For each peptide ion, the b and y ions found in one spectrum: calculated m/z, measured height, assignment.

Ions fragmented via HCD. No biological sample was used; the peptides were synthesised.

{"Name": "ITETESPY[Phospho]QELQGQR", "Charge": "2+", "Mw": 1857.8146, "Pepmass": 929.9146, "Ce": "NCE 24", "peakList": [[175.119, 7, "y(1)"], [215.139, 5, "b(2)"], [303.178, 3, "y(2)"], [344.182, 7, "b(3)"], [360.199, 26, "y(3)"], [445.229, 10, "b(4)"], [488.258, 15, "y(4)"], [574.272, 21, "b(5)"], [599.766, 26, "y(9)^2+"], [601.342, 9, "y(5)"], [643.282, 39, "y(10)^2+"], [661.304, 16, "b(6)"], [707.804, 4, "y(11)^2+"], [730.384, 9, "y(6)"], [758.327, 18, "y(12)^2+"], [822.849, 16, "y(13)^2+"], [858.443, 7, "y(7)"], [873.373, 9, "y(14)^2+"], [1001.386, 2, "b(8)"], [1101.472, 4, "y(8)"], [1129.445, 2, "b(9)"], [1198.525, 100, "y(9)"], [1258.488, 4, "b(10)"], [1285.557, 78, "y(10)"], [1371.572, 3, "b(11)"], [1414.600, 9, "y(11)"], [1499.630, 4, "b(12)"], [1515.648, 8, "y(12)"]]}

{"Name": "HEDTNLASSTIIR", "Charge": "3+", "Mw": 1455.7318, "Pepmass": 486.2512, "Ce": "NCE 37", "peakList": [[175.119, 31, "y(1)"], [267.109, 23, "b(2)"], [288.203, 10, "y(2)"], [355.659, 2, "b(6)^2+"], [382.136, 13, "b(3)"], [401.287, 14, "y(3)"], [483.183, 20, "b(4)"], [502.335, 22, "y(4)"], [589.367, 29, "y(5)"], [597.226, 95, "b(5)"], [676.399, 100, "y(6)"], [710.310, 29, "b(6)"], [747.436, 33, "y(7)"], [781.348, 2, "b(7)"], [860.520, 1, "y(8)"]]}

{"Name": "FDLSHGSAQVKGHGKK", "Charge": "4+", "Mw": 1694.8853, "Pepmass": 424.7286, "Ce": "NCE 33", "peakList": [[147.113, 100, "y(1)"], [263.103, 28, "b(2)"], [263.658, 4, "y(5)^2+"], [275.208, 15, "y(2)"], [327.706, 10, "y(6)^2+"], [332.229, 28, "y(3)"], [377.240, 5, "y(7)^2+"], [408.188, 7, "b(8)^2+"], [411.899, 57, "y(12)^3+"], [440.909, 60, "y(13)^3+"], [469.288, 14, "y(4)"], [476.788, 10, "y(9)^2+"], [478.604, 30, "y(14)^3+"], [516.946, 81, "y(15)^3+"], [517.267, 51, "b(15)^3+"], [520.304, 15, "y(10)^2+"], [526.310, 87, "y(5)"], [548.815, 89, "y(11)^2+"], [617.344, 49, "y(12)^2+"], [654.405, 47, "y(6)"], [660.860, 54, "y(13)^2+"], [753.473, 20, "y(7)"], [1096.622, 11, "y(11)"]]}